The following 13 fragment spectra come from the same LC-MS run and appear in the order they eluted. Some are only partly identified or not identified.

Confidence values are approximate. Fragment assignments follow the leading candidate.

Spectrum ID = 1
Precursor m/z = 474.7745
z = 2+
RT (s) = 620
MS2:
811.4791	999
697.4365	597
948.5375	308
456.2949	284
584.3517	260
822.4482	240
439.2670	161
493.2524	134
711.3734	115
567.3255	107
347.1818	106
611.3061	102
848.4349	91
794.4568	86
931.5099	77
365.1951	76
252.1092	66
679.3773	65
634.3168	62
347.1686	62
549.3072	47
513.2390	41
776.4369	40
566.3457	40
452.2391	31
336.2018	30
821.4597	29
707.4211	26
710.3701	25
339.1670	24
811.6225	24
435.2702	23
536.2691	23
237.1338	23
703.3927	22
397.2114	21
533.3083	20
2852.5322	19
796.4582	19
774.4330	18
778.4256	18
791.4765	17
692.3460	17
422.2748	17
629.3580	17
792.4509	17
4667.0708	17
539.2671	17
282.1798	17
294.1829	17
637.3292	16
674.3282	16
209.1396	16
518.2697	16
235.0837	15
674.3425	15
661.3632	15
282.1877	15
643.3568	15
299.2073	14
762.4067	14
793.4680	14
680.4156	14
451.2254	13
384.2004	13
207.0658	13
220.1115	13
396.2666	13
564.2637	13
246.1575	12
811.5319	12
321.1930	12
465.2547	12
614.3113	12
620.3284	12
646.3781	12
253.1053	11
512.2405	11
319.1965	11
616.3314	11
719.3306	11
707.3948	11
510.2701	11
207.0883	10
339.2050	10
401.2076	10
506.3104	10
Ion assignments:
- 246.1575: y2+
- 456.2949: y4+
- 584.3517: y5+
- 697.4365: y6+
- 811.4791: y7+
- 252.1092: b2+
- 365.1951: b3+
- 493.2524: b4+
- 703.3927: b6+
- 774.4330: b7+
- 439.2670: y4-NH3+
- 567.3255: y5-NH3+
- 680.4156: y6-NH3+
- 794.4568: y7-NH3+
- 235.0837: b2-NH3+
- 347.1818: b3-H2O+
- 465.2547: a4+
- 948.5375: p+
- 282.1798: internal-PLA
- 339.2050: internal-LQP
Leading candidate: HNLQPLAR
Confidence: confident, 99%
Other contenders: none found
Modifications: none
Theoretical neutral mass: 947.5301 Da
Probably mixed in: VHVVDSYK (2+, m/z 473.76): b2+ 237.1338, b3+ 336.2018, y3+ 397.2114, b4+ 435.2702, y4+ 512.2405, y5+ 611.3061, b6+ 637.3292, y6+ 710.3701

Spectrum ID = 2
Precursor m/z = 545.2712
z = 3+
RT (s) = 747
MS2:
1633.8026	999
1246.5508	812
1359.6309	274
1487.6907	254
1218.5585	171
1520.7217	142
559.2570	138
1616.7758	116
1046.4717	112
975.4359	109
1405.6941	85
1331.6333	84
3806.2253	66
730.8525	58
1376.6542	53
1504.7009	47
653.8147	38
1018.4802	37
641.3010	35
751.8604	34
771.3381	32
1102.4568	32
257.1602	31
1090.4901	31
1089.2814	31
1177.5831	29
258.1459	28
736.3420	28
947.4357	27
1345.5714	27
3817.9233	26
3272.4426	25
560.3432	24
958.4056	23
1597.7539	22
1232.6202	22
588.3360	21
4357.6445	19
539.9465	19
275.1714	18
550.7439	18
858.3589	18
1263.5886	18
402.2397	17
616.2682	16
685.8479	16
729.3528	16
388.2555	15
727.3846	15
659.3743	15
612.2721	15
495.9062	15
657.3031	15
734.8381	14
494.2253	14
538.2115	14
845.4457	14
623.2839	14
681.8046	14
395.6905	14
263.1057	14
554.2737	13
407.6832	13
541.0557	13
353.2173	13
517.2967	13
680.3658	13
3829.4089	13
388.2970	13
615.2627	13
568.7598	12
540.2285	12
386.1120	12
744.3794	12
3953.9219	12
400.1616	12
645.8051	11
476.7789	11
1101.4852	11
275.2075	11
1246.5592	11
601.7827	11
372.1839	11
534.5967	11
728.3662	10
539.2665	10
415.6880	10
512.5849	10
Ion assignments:
- 275.1714: y2+
- 388.2555: y3+
- 517.2967: y4+
- 588.3360: y5+
- 659.3743: y6+
- 845.4457: y8+
- 975.4359: b8+
- 1046.4717: b9+
- 559.2570: b10++
- 1246.5508: b11+
- 1359.6309: b12+
- 1487.6907: b13+
- 257.1602: y2-H2O+
- 258.1459: y2-NH3+
- 554.2737: b4-NH3+
- 641.3010: b5-NH3+
- 958.4056: b8-NH3+
- 550.7439: b10-NH3++
- 615.2627: b11-NH3++
- 947.4357: a8+
- 1018.4802: a9+
- 1218.5585: a11+
- 1331.6333: a12+
- 539.2665: p-H2O+++
- 1633.8026: p+
Leading candidate: RREESMGEAAELQK
Confidence: confident, 99%
Other contenders: none found
Modifications: none
Theoretical neutral mass: 1632.7890 Da

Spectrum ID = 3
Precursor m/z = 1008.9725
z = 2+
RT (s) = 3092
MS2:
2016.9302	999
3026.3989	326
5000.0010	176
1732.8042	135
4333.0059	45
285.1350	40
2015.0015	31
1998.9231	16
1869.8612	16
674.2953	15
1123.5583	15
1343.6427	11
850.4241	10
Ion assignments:
- 850.4241: y7+
- 1123.5583: y10+
- 1343.6427: y12+
- 1732.8042: y15+
- 1869.8612: y16+
- 285.1350: b2+
- 674.2953: b5+
- 2016.9302: p+
Leading candidate: FHPYEGYTTATC[Carbamidomethyl]AFPVR
Confidence: fairly confident, 90%
Other contenders: none found
Modifications: carbamidomethylation on C12
Theoretical neutral mass: 2015.9200 Da

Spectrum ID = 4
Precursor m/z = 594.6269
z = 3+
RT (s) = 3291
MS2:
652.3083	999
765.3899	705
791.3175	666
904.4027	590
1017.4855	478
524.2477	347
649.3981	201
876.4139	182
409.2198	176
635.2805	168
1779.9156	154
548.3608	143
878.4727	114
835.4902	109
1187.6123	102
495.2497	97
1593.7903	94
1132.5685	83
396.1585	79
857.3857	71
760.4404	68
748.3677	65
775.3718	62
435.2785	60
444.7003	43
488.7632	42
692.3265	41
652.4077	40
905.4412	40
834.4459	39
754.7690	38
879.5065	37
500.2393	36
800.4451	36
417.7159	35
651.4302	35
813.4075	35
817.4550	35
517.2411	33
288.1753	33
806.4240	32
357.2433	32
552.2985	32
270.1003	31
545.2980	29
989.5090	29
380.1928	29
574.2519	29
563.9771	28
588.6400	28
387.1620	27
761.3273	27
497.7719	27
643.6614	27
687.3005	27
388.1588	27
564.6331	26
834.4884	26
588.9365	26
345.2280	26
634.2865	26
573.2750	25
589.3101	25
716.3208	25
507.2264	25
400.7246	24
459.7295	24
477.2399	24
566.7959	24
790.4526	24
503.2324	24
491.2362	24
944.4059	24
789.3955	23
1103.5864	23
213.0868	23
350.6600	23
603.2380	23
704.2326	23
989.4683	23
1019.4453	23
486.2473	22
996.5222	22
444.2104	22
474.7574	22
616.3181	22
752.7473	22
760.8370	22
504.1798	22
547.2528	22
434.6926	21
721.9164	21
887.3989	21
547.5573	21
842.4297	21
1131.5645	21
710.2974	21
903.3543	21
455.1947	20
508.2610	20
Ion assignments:
- 409.2198: y3+
- 524.2477: y4+
- 652.3083: y5+
- 765.3899: y6+
- 878.4727: y7+
- 1593.7903: y13+
- 547.2528: b5+
- 791.3175: b7+
- 396.1585: b7++
- 904.4027: b8+
- 1017.4855: b9+
- 635.2805: y5-NH3+
- 748.3677: y6-NH3+
- 500.2393: b9-H2O++
Leading candidate: STSRDEDLLLQDFSR
Confidence: confident, 99%
Other contenders: none found
Modifications: none
Theoretical neutral mass: 1780.8592 Da

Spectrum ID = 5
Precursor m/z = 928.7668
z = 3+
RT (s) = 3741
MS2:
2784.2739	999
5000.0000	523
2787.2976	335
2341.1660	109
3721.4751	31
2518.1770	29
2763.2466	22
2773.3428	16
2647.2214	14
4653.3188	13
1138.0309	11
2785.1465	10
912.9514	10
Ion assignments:
- 2518.1770: y22+
- 2647.2214: y23+
- 2784.2739: p+
Leading candidate: HEDFVTTMTANEDKIQGVC[Carbamidomethyl]SFAQR
Confidence: tentative, 60%
Other contenders: none of these, tentative, 40%

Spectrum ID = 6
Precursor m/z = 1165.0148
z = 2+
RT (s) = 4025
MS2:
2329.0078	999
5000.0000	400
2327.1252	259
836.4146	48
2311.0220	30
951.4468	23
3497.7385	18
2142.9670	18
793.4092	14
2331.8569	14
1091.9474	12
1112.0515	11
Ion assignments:
- 836.4146: y7+
- 951.4468: y8+
- 2142.9670: y18+
- 1091.9474: b19++
- 2329.0078: p+
Leading candidate: ADMQSIDSYMHVDPYSNDIK
Confidence: tentative, 60%
Other contenders: none of these, tentative, 40%

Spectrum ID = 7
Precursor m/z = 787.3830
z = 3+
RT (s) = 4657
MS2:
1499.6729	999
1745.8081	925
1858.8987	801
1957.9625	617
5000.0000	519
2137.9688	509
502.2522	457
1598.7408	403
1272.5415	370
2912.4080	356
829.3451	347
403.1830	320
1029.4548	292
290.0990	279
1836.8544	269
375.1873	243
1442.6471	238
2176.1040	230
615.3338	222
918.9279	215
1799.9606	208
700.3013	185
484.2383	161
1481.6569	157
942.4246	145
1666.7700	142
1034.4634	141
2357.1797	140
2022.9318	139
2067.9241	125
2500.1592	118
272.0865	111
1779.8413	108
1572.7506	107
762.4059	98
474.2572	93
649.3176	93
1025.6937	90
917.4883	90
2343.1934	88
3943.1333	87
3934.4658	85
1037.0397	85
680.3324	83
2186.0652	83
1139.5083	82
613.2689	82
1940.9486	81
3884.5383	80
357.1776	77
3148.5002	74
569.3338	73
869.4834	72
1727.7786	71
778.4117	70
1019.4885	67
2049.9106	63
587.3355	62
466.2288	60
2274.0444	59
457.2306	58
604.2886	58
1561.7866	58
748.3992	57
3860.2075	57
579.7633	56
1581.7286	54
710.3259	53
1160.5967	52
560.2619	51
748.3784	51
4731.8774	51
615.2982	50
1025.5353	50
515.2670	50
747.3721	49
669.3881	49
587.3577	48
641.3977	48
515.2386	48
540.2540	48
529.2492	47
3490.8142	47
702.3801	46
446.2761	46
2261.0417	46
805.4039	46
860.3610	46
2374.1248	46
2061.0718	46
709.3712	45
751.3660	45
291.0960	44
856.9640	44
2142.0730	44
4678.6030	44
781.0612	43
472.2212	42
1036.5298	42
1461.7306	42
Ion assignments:
- 613.2689: y5+
- 700.3013: y6+
- 829.3451: y7+
- 1598.7408: y15+
- 1745.8081: y16+
- 1858.8987: y17+
- 1957.9625: y18+
- 290.0990: b3+
- 403.1830: b4+
- 502.2522: b5+
- 615.3338: b6+
- 762.4059: b7+
- 1581.7286: y15-NH3+
- 1940.9486: y18-NH3+
- 272.0865: b3-H2O+
- 484.2383: b5-H2O+
- 375.1873: a4+
- 474.2572: a5+
- 357.1776: internal-IDQ
Leading candidate: SSDIVIFLGGIDQSVESEGHDR
Confidence: fairly confident, 90%
Other contenders: none found
Modifications: none
Theoretical neutral mass: 2359.1292 Da

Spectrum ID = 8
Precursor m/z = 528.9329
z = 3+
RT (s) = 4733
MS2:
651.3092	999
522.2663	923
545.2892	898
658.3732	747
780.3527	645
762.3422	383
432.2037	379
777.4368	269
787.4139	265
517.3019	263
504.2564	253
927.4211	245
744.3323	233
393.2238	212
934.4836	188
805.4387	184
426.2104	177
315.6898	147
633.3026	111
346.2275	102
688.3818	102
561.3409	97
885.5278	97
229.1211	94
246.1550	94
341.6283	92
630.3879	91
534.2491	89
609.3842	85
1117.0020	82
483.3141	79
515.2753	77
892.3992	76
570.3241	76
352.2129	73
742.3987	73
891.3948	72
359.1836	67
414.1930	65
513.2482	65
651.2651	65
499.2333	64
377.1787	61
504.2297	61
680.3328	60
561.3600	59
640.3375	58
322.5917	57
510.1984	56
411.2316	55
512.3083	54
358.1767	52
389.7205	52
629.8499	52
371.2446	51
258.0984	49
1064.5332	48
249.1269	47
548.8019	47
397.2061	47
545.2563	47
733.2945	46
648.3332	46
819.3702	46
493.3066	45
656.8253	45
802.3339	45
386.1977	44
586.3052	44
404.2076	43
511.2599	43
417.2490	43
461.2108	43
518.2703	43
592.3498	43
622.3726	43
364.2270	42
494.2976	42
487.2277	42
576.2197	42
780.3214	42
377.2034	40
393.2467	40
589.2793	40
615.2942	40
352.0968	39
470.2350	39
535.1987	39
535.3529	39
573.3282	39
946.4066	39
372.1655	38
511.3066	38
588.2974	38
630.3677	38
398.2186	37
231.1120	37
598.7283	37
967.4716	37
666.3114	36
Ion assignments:
- 246.1550: y2+
- 393.2238: y3+
- 522.2663: y4+
- 651.3092: y5+
- 780.3527: y6+
- 927.4211: y7+
- 432.2037: b3+
- 545.2892: b4+
- 658.3732: b5+
- 805.4387: b6+
- 934.4836: b7+
- 504.2564: y4-H2O+
- 633.3026: y5-H2O+
- 762.3422: y6-H2O+
- 414.1930: b3-H2O+
- 404.2076: a3+
- 398.2186: internal-FHL
- 511.3066: internal-FHLI
Leading candidate: FFHLIFEEEFAR
Confidence: confident, 99%
Other contenders: none found
Modifications: none
Theoretical neutral mass: 1583.7773 Da

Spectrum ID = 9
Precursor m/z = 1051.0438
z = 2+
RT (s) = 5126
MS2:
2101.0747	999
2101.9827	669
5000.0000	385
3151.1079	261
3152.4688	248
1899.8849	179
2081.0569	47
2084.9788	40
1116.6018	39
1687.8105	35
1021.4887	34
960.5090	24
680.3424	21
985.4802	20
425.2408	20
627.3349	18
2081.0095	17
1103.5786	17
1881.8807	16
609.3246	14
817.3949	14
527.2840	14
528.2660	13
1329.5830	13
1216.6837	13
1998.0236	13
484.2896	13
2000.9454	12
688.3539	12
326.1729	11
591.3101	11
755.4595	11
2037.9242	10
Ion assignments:
- 960.5090: y10+
- 1116.6018: y12+
- 985.4802: b8+
- 2101.0747: p+
Leading candidate: IMFIDDHIGVSIAGLASDAR
Confidence: tentative, 60%
Other contenders: none of these, tentative, 40%

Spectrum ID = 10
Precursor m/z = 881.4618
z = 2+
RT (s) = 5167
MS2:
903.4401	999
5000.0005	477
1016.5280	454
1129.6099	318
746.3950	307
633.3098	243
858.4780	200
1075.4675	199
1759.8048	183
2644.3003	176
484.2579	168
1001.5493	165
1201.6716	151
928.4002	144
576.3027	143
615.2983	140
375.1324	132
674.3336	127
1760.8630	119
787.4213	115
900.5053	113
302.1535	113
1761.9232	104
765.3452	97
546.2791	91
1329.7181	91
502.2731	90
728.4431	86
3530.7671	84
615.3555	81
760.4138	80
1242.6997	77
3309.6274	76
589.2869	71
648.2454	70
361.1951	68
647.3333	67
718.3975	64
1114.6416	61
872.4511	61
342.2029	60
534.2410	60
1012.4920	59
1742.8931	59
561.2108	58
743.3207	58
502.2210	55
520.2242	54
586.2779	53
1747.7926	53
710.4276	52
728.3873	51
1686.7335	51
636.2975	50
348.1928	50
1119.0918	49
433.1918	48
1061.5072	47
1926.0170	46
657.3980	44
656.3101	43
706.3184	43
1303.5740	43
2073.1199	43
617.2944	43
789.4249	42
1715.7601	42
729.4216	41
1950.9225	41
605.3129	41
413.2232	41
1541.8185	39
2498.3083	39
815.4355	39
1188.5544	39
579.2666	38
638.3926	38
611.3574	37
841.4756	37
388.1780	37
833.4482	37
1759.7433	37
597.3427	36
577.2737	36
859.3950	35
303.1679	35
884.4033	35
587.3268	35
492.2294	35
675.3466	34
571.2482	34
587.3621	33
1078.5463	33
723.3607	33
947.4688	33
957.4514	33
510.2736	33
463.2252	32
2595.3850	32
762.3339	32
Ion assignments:
- 492.2294: y4+
- 903.4401: y8+
- 1016.5280: y9+
- 1129.6099: y10+
- 1242.6997: y11+
- 1329.7181: y12+
- 302.1535: b3+
- 433.1918: b4+
- 520.2242: b5+
- 633.3098: b6+
- 746.3950: b7+
- 1541.8185: y14-H2O+
- 502.2210: b5-H2O+
- 615.2983: b6-H2O+
- 728.3873: b7-H2O+
- 841.4756: b8-H2O+
- 605.3129: a6+
- 718.3975: a7+
- 872.4511: p-H2O++
- 1761.9232: p+
Leading candidate: MAVMSLLLPTVNEESK
Confidence: fairly confident, 90%
Other contenders: none found
Modifications: none
Theoretical neutral mass: 1760.9052 Da
Probably mixed in: C[Carbamidomethyl]VDWSLTLLQQGWR (2+, m/z 881.44): y2+ 361.1951, b3+ 375.1324, y4+ 546.2791, b4+ 561.2108, b5+ 648.2454, y5+ 674.3336, y6+ 787.4213, y7+ 900.5053, y8+ 1001.5493, y9+ 1114.6416, y10+ 1201.6716

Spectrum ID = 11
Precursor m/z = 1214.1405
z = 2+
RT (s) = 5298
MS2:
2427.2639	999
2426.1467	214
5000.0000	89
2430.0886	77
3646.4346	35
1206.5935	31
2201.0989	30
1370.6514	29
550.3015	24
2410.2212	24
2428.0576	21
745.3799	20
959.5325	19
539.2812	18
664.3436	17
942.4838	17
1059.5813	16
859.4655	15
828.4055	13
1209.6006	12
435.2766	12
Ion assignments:
- 1059.5813: y10+
- 2201.0989: y20+
- 435.2766: b4+
- 550.3015: b5+
- 664.3436: b6+
- 959.5325: b9+
- 2427.2639: p+
Leading candidate: LLHADNPVVFFDITVGNTEIGR
Confidence: fairly confident, 90%
Other contenders: none found
Modifications: none
Theoretical neutral mass: 2426.2594 Da

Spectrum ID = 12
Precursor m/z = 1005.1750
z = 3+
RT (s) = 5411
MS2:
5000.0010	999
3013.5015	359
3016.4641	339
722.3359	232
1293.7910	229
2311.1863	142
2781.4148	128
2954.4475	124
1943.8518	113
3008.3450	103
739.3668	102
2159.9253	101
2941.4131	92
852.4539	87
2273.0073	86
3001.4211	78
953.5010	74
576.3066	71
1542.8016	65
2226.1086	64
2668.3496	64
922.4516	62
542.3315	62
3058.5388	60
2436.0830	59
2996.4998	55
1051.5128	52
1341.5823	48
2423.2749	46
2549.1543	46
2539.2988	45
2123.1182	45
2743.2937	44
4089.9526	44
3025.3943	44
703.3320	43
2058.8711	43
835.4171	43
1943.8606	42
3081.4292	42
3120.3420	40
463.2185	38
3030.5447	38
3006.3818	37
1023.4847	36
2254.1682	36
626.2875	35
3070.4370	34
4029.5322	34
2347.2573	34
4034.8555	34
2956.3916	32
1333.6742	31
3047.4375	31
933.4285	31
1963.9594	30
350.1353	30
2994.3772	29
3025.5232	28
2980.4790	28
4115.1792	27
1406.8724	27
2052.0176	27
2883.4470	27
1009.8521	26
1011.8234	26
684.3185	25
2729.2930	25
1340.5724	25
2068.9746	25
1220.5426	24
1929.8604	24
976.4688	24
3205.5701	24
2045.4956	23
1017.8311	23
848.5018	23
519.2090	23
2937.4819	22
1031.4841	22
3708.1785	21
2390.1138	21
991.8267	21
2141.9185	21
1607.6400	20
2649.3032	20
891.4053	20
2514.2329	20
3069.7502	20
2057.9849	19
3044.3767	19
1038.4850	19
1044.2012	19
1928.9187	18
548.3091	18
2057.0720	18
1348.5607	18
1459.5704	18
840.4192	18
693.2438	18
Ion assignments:
- 542.3315: y10++
- 1293.7910: y12+
- 1406.8724: y13+
- 2123.1182: y19+
- 2254.1682: y20+
- 2311.1863: y21+
- 2539.2988: y23+
- 2668.3496: y24+
- 2781.4148: y25+
- 703.3320: b6+
- 891.4053: b8+
- 1607.6400: b14+
- 3013.5015: p+
Leading candidate: TMLEDLGMDEEEDVIPLPNVNSAILKK
Confidence: fairly confident, 90%
Other contenders: none found
Modifications: none
Theoretical neutral mass: 3012.5035 Da

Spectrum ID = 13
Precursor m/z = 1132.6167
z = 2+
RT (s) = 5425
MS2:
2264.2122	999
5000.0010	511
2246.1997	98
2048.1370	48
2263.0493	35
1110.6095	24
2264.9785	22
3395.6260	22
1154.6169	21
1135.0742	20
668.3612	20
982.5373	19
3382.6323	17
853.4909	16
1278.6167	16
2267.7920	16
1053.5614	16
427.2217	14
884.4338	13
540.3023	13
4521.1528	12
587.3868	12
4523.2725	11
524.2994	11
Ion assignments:
- 587.3868: y5+
- 853.4909: y7+
- 982.5373: y8+
- 1053.5614: y9+
- 1154.6169: y10+
- 2048.1370: y18+
- 427.2217: b4+
- 540.3023: b5+
- 668.3612: b6+
- 884.4338: b8+
- 1110.6095: b10+
- 2264.2122: p+
Leading candidate: ESPLLQSELLTAEHELSVLR
Confidence: fairly confident, 90%
Other contenders: none found
Modifications: none
Theoretical neutral mass: 2263.2060 Da

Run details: The sample derives from Adineta vaga. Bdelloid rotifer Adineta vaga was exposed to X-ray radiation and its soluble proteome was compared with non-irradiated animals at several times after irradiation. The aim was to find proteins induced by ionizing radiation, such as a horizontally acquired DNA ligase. Sample details: material: whole animal soluble protein extract. The digesting enzyme was trypsin. Tandem mass spectra were obtained on timsTOF Pro.